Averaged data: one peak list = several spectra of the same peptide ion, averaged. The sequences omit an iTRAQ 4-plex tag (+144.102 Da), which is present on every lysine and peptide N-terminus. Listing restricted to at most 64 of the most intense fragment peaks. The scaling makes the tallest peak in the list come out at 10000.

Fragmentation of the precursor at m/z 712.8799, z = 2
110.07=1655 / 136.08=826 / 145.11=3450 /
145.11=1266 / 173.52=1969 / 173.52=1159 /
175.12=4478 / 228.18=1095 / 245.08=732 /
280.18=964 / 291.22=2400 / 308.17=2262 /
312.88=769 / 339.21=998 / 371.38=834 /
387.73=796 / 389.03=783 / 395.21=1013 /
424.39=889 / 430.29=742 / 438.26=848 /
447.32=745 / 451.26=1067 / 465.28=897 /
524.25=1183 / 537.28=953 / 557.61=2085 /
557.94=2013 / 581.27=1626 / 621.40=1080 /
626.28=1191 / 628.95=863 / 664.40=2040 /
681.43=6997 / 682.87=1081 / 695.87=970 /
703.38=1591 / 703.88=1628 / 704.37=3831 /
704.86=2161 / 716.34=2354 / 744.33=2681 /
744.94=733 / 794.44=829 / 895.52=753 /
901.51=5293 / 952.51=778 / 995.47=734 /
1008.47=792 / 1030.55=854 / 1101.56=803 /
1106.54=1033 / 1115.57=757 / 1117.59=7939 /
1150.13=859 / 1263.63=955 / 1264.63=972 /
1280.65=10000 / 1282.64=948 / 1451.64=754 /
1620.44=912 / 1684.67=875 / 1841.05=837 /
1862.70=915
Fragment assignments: 110.07 is imm H; 136.08 is imm Y; 145.11 is whole tag; 175.12 is y1; 280.18 is a1; 308.17 is b1; 395.21 is b2; 430.29 is y2-NH3; 447.32 is y2; 451.26 is y6^2+; 524.25 is b3; 581.27 is b4; 664.40 is y4-NH3; 681.43 is y4; 703.88 is prec-H2O^2+; 704.37 is prec-NH3^2+; 704.86 is prec-NH3^2+ 13C; 716.34 is a5; 744.33 is b5; 901.51 is y6; 1030.55 is y7; 1117.59 is y8
Sequences that fit: {"YSEGYPHKR": "99%"}
Formula: C59[13C]6H97N17[15N]2O17
Calculated monoisotopic mass: 1423.7452 Da
Bond coverage: 7 of 8
Protein match: Serine hydroxymethyltransferase (SHMT, Q8I566)
Residues: 54-62
Protein's organism: Plasmodium falciparum
Residues whose order the peaks leave open: P6-H7

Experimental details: Origin (species): Plasmodium falciparum. Precursor fragmentation: HCD.